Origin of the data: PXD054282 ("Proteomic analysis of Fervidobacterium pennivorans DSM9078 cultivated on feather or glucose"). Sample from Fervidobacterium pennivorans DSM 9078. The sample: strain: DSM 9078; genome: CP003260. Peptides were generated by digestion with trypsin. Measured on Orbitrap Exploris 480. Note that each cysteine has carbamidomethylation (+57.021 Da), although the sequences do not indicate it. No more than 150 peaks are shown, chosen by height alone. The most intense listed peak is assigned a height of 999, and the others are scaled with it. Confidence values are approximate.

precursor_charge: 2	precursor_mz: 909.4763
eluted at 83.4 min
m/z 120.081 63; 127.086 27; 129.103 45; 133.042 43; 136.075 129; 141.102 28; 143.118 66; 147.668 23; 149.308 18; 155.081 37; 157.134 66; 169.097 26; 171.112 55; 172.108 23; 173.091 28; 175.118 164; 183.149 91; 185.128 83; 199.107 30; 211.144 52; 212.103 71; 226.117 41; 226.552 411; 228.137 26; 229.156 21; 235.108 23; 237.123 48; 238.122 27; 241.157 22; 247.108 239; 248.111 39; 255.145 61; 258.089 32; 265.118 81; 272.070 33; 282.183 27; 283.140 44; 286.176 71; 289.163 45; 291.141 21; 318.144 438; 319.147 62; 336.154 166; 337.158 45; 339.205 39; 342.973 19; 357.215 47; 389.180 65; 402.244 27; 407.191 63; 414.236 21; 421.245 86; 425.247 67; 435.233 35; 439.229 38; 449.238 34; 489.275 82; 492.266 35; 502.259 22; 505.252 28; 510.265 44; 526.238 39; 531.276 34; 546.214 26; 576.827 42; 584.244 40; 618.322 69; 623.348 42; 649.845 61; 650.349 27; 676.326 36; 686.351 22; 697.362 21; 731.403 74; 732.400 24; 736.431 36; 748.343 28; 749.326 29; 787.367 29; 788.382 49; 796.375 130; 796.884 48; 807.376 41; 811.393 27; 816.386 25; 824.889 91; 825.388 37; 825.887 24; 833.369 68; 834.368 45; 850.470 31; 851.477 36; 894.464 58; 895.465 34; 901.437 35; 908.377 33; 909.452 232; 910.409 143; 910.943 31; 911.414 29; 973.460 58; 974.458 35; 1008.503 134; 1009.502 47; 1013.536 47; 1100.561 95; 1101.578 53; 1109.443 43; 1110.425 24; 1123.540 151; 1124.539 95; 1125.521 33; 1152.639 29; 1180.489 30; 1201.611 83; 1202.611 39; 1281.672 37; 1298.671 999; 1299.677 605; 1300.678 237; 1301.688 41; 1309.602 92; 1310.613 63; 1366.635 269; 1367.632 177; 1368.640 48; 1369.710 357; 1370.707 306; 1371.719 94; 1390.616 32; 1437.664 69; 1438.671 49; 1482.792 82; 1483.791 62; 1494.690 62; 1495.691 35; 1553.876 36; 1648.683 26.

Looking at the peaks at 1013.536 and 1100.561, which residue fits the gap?
Observed 87.025, residue mass 87.032, matched to serine (S).

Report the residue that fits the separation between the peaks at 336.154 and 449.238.
The residue mass of leucine or isoleucine (L/I) is 113.084, which matches the gap of 113.084.

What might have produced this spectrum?
YTAIAPTSYNILAYTR 99%

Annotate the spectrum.
136.075	imm. Y
141.102	internal AP-CO
155.081	internal TA-H2O
157.134	internal AI-CO
169.097	internal AP
171.112	internal PT-CO
173.091	internal TA
175.118	y1
185.128	internal AI
199.107	internal PT
235.108	internal AY
237.123	a2
247.108	b2-H2O
248.111	b2-H2O isotope
265.118	b2
282.183	internal IAP
286.176	internal TAI
318.144	b3-H2O
319.147	b3-H2O isotope
336.154	b3
337.158	b3 isotope
357.215	internal TAIA
421.245	a4
439.229	y3
449.238	b4
502.259	b5-H2O
510.265	y4
623.348	y5
649.845	y11++
650.349	y11++ isotope
676.326	internal PTSYNI
736.431	y6
850.470	y7
1013.536	y8
1100.561	y9
1201.611	y10
1202.611	y10 isotope
1298.671	y11
1299.677	y11 isotope
1300.678	y11 2nd isotope
1301.688	y11 3rd isotope
1369.710	y12
1370.707	y12 isotope
1371.719	y12 2nd isotope
1482.792	y13
1483.791	y13 isotope

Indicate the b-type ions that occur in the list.
b2, b3 and b4.

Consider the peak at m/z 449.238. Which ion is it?
The signal at m/z 449.238 is annotated b4: the first 4 residues (YTAI), charge 1+.

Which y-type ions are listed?
y1, y3, y4, y5, y6, y7, y8, y9, y10, y11, y12 and y13.